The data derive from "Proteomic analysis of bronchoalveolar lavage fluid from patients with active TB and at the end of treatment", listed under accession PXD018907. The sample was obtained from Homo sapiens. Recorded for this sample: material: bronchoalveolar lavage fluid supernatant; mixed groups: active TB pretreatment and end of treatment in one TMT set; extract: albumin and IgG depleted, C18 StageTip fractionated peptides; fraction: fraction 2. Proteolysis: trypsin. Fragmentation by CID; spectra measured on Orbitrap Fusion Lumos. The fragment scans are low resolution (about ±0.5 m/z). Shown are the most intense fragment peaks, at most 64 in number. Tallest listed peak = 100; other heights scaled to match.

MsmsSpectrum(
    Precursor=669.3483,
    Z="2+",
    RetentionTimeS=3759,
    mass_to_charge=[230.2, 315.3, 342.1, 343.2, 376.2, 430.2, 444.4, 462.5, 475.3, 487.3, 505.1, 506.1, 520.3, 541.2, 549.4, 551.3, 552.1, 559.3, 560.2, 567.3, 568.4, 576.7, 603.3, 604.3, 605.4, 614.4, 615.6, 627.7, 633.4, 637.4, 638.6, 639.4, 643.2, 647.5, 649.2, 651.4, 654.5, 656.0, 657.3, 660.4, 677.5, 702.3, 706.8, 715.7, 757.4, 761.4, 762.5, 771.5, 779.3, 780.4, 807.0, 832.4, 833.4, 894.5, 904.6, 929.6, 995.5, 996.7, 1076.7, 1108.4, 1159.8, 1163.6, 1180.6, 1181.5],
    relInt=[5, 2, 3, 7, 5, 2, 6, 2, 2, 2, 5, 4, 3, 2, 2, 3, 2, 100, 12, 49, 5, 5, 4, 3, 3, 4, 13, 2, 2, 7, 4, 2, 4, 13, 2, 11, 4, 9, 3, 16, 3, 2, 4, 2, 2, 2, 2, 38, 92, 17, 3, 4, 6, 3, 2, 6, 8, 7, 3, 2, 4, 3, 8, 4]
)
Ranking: {"(tmt)-LTDPN(deam)SAFSR": "near certain"}
Modified residues: a TMT 6/10/11-plex tag on the N-terminus and deamidation on N5
Explained intensity: 66%
Bond coverage: 7 of 9
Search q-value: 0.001
Order not shown by the fragments: P4-N5, S6-A7
Fragment ions:
| m/z | ion |
|---|---|
| 559.3 | b3+ |
| 779.3 | y7+ |
| 567.3 | y5+ |
| 771.5 | b5+ |
| 780.4 | y7+ isotope |
| 660.4 | precursor-H2O++ |
| 560.2 | b3+ isotope |
| 995.5 | y9+ |
| 343.2 | b1+ |
| 444.4 | b2+ |
| 929.6 | b7+ |
| 568.4 | y5+ isotope |
| 1076.7 | b8+ |
| 1163.6 | b9+ |
| 761.4 | y7-H2O+ |
| 315.3 | a1+ |